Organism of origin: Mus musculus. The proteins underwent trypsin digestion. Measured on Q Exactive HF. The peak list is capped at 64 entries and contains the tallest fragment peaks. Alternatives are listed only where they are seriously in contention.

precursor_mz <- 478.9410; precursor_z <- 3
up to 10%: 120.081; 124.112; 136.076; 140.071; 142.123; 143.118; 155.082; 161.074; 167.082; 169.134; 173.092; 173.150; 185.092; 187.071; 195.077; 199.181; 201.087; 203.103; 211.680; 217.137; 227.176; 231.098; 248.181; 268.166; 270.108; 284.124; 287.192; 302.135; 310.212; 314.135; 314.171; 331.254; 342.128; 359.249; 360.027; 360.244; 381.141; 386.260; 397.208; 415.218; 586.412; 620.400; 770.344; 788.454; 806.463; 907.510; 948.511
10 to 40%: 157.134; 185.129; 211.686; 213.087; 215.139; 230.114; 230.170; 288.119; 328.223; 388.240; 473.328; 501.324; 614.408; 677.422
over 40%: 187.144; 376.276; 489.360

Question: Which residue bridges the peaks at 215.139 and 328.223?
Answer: The interval measures 113.084 and matches leucine or isoleucine (L/I), residue mass 113.084.

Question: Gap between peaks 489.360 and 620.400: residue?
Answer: Here the gap is 131.040, a match for methionine (M) with its residue mass of 131.040.

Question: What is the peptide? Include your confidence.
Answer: TILAETEGMLK(tmt)
Certainty: 99%

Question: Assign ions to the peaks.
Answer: 376.276 (y1+), 187.144 (a2+), 489.360 (y2+), 230.170 (intact tag), 215.139 (b2+), 213.087 (internal ET-H2O), 185.129 (internal LA), 677.422 (y4+), 328.223 (b3+), 157.134 (internal LA-CO), 288.119 (internal TEG), 231.098 (internal ET), 201.087 (internal AE), 187.071 (internal EG), 284.124 (internal AET-H2O), 314.171 (internal LAE), 620.400 (y3+), 415.218 (internal LAET), 203.103 (internal ET-CO), 173.092 (internal AE-CO), 359.249 (y1-NH3+), 227.176 (internal IL), 302.135 (internal AET), 788.454 (y5-H2O+), 310.212 (b3-H2O+), 270.108 (internal TEG-H2O), 806.463 (y5+), 907.510 (y6+), 199.181 (internal IL-CO)

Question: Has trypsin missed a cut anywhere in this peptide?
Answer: Zero missed sites.

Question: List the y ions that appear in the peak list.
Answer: y1, y2, y3, y4, y5 and y6.